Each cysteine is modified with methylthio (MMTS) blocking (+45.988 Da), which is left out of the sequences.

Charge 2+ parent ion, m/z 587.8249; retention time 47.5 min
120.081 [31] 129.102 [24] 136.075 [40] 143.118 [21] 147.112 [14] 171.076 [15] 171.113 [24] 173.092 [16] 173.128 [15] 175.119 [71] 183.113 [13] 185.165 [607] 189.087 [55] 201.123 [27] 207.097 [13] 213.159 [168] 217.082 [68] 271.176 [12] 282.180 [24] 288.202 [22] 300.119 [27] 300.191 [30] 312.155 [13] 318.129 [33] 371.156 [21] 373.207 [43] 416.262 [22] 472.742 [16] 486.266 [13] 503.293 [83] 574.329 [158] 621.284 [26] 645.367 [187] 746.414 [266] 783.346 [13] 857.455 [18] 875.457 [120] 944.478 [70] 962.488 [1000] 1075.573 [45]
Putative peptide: VISETAASQLR
Confidence in the match: 0.99
Formula: C49H87N15O18; Calculated monoisotopic mass: 1173.6354 Da; Precursor mass error: -0.1 ppm; Share of listed intensity explained: 91%; Cleavages seen: 10 of 10; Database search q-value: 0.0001; Precursor neutral mass: 1173.635 Da
Assigned peaks:
internal TA: 173.09
internal IS-CO: 173.13
y1: 175.12
internal IS-H2O: 183.11
a2: 185.17
internal SE-CO: 189.09
internal IS: 201.12
b2: 213.16
internal SE: 217.08
y2-NH3: 271.18
b3-H2O: 282.18
y2: 288.20
internal SET-H2O: 300.12
b3: 300.19
internal SET: 318.13
y3: 416.26
y9-H2O++: 472.74
y4-NH3: 486.27
y4: 503.29
y5: 574.33
y6: 645.37
y7: 746.41
y8: 875.46
y9-H2O: 944.48
y9: 962.49
y10: 1075.57

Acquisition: This sample is of Marchantia polymorpha origin. The protease used was trypsin. Fragmentation: HCD; instrument: Orbitrap Exploris 480.